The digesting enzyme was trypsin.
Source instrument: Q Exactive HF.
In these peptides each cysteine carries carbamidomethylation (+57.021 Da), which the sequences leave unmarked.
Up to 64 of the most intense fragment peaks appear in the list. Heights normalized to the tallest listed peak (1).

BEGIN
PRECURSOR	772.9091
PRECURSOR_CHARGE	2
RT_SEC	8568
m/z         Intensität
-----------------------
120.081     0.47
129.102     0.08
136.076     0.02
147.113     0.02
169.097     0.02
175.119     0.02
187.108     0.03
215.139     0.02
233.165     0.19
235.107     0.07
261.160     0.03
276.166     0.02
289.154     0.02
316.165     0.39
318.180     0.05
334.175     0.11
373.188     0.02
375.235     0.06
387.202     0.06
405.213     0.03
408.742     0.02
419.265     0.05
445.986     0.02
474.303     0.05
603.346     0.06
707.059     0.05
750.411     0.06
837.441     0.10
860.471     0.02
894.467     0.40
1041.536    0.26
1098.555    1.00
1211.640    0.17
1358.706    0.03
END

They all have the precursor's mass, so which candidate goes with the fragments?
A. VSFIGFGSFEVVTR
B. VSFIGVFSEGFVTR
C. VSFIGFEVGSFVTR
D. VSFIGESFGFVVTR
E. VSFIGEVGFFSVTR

A

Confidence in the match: secure
Marked peaks:
120.081  F immonium
169.097  b2-18
175.119  y1
187.108  b2
233.165  int. FI-28
235.107  int. SF
261.160  int. FI
276.166  y2
316.165  b3-18
318.180  int. FIG
334.175  b3
375.235  y3
405.213  int. SFIG
474.303  y4
603.346  y5
750.411  y6
837.441  y7
894.467  y8
1041.536  y9
1098.555  y10
1211.640  y11
1358.706  y12